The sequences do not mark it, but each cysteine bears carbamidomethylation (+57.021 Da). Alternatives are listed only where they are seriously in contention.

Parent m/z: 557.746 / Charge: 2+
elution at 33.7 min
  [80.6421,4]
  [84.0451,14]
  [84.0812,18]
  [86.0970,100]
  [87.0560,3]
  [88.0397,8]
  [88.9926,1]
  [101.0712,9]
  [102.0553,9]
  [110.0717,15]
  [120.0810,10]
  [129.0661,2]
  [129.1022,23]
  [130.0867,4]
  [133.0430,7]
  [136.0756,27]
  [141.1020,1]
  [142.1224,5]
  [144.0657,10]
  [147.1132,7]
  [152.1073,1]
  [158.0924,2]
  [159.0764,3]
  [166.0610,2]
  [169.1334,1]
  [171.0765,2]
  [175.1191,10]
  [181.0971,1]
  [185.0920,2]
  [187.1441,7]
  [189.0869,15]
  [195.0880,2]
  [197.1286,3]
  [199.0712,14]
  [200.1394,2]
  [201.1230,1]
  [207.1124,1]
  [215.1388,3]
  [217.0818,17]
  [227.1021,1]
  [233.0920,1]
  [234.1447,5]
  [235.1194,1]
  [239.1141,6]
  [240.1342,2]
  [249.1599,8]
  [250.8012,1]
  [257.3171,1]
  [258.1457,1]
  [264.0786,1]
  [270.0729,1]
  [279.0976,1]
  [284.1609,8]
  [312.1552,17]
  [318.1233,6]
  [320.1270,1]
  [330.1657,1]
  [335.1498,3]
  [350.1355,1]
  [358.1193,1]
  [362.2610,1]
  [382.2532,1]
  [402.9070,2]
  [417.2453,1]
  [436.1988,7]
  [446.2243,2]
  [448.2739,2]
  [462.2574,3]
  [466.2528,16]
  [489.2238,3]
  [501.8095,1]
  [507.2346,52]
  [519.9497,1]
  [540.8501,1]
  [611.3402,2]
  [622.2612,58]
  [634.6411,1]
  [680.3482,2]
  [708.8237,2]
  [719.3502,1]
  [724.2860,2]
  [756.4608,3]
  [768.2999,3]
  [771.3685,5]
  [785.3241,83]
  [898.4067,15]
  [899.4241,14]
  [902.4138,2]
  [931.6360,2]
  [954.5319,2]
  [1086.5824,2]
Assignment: DTLYDATCR [99%]
Mods: only the fixed ones
Molecular formula: C45H71N13O18S
Cleavages seen: 7 of 8
From protein: TROVE domain-containing protein (A0A5K4F4H8)
Residues: 2433-2441
Peak identities: 175.12 [y1 +R], 335.15 [y2 +C], 436.20 [y3 +T], 507.23 [y4 +A], 622.26 [y5 +D], 785.32 [y6 +Y], 898.41 [y7 +L], 217.08 [b2 +DT], 330.17 [b3 +L], 158.09 [y1-NH3], 318.12 [y2-NH3], 489.22 [y4-H2O], 768.30 [y6-NH3], 199.07 [b2-H2O], 312.16 [b3-H2O], 88.04 [a1], 189.09 [a2], 187.14 [int TL-CO], 197.13 [int TL-H2O], 215.14 [int TL], 279.10 [int YD], 350.14 [int YDA], 86.10 [immonium L/I], 133.04 [immonium C(cam)], 136.08 [immonium Y]

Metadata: In terms of species, the sample is from Schistosoma mansoni. Sample conditions: material: esophageal fragment; time: adult, 45 days after mouse infection. Digested with trypsin.